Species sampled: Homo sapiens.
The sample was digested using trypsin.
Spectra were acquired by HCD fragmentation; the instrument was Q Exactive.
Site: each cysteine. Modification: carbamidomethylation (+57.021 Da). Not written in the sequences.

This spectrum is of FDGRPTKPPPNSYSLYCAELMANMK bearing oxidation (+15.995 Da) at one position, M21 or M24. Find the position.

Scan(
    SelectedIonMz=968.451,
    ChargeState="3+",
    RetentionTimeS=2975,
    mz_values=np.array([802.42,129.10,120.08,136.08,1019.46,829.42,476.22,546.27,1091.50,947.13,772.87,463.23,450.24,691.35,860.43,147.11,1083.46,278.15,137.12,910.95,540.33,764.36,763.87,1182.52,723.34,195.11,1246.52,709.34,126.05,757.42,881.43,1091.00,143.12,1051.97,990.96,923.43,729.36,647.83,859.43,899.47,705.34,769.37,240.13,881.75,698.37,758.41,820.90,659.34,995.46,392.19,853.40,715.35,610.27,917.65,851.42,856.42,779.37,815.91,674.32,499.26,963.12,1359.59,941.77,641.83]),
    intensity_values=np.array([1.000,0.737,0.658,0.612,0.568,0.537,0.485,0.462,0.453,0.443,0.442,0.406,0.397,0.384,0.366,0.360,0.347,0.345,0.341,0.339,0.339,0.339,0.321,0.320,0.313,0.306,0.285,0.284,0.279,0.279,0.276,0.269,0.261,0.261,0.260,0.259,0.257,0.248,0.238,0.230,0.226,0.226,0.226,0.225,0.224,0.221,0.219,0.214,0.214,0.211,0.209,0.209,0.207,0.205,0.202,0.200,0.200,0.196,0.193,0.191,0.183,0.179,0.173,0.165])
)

Modification site M21, peptide FDGRPTKPPPNSYSLYCAELM[Oxidation]ANMK. M21 accounts for y2 at 278.15, y3 at 392.19 and y4 at 463.23, which M24 cannot do.

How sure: confident
Explained peaks: 147.11 -> y1 | 278.15 -> y2 | 392.19 -> y3 | 463.23 -> y4 | 610.27 -> y5 | 723.34 -> y6 | 923.43 -> y8 | 1083.46 -> y9 | 1246.52 -> y10 | 1359.59 -> y11 | 476.22 -> b4 | 674.32 -> b6 | 802.42 -> b7 | 899.47 -> b8 | 450.24 -> b8^2 | 647.83 -> b12^2 | 729.36 -> b13^2 | 772.87 -> b14^2 | 829.42 -> b15^2 | 910.95 -> b16^2 | 990.96 -> b17^2 | 1091.00 -> b19^2 | 129.10 -> y1-H2O | 546.27 -> y5-CH4SO | 859.43 -> y8-CH4SO | 1019.46 -> y9-CH4SO | 1182.52 -> y10-CH4SO | 763.87 -> b14-H2O^2 | 764.36 -> b14-NH3^2 | 820.90 -> b15-NH3^2 | 195.11 -> int. PP | 120.08 -> imm(F) | 136.08 -> imm(Y) | 1091.50 -> b19^2 iso1